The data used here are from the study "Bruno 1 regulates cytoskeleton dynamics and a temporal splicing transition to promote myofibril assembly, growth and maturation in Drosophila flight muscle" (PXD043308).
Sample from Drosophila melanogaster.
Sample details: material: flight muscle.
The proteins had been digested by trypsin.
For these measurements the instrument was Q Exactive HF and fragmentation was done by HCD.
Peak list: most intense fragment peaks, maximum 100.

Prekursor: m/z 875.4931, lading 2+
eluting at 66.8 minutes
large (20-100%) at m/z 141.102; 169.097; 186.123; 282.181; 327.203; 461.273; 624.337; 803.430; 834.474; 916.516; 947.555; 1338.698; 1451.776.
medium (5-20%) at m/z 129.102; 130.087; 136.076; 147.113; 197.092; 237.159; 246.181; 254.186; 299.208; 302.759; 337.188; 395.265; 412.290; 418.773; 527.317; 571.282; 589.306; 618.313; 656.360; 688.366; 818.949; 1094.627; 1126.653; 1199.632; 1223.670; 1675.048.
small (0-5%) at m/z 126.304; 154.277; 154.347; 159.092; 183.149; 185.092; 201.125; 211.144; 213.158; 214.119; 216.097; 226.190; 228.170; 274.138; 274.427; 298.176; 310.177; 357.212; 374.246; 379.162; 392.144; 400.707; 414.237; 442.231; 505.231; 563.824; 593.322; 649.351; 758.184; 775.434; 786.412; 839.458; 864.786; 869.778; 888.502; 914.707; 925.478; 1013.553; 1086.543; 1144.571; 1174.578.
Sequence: IK(cam)LDEFLPIYSQVK
Estimated probability: 75%
Other candidates: anything else - 25%
Fragment annotation: y1-H2O at 129.102 | y1-NH3 at 130.087 | Imm-Y at 136.076 | y1 at 147.113 | internal LP-CO at 183.149 | internal LP at 211.144 | internal SQ at 216.097 | y2-H2O at 228.170 | y2 at 246.181 | b2-NH3 at 282.181 | b2 at 299.208 | y3-NH3 at 357.212 | y3 at 374.246 | internal YSQ at 379.162 | internal DEF at 392.144 | b3-NH3 at 395.265 | b3 at 412.290 | internal K(cam)LD at 414.237 | y4 at 461.273 | internal LDEF at 505.231 | b4 at 527.317 | b9 2+ at 563.824 | y5 at 624.337 | b5 at 656.360 | internal PIYSQV at 688.366 | a6 at 775.434 | b6-NH3 at 786.412 | b6 at 803.430 | y13 2+ at 818.949 | y7 at 834.474 | b7 at 916.516 | y8 at 947.555 | b8 at 1013.553 | y9 at 1094.627 | b9 at 1126.653 | y10 at 1223.670 | y11 at 1338.698 | y12 at 1451.776